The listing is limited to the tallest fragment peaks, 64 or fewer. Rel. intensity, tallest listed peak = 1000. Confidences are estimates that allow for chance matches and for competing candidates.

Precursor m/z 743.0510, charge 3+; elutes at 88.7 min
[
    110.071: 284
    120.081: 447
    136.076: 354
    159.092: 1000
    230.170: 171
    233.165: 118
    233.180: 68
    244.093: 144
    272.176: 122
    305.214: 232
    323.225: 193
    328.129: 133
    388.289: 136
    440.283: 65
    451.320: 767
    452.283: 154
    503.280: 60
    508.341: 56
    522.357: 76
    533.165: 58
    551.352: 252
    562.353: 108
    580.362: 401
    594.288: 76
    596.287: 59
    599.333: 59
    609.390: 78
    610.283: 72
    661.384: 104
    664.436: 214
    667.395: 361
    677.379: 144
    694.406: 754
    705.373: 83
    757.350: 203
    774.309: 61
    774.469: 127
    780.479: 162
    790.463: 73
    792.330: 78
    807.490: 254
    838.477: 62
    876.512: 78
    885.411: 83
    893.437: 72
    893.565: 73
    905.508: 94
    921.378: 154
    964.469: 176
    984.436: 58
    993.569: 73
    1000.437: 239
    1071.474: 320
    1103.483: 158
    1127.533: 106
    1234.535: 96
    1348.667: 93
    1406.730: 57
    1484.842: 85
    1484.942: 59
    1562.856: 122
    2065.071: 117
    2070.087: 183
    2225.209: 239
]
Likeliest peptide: FLQDC[+57.0215]QELSLWINEK[+304.2071] 99%
Modified residues: carbamidomethylation on C5 and a TMTpro tag on K15
Calculated monoisotopic mass: 2226.1315 Da
Share of listed intensity explained: 44%
Bond coverage: 7 of 14
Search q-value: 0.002
Order not fixed by the main ion series: F1-Q6, L8-L10
What each peak is:
mz,ion
159.092,W immonium
451.320,y1
694.406,y3
120.081,F immonium
580.362,y2
807.490,y4
305.214,tag ion
1103.483,b9-H2O
921.378,b7
244.093,internal QD
677.379,y3-NH3
233.165,a2
562.353,y2-H2O
792.330,b6
993.569,y5
790.463,y4-NH3
533.165,internal DC[+57.0215]QE

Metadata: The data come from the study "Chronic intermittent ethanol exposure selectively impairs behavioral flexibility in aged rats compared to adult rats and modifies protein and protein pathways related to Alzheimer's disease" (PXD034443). The sample derives from Rattus norvegicus. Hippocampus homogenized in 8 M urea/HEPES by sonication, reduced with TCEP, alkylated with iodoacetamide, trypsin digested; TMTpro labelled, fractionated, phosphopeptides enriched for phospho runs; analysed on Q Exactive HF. Conditions of this sample: material: hippocampus; time: young adult (8 weeks old at start); tmt mix: ethanol gavage and water gavage rats; fraction: 24. Proteins were digested with trypsin. Spectra from Q Exactive HF.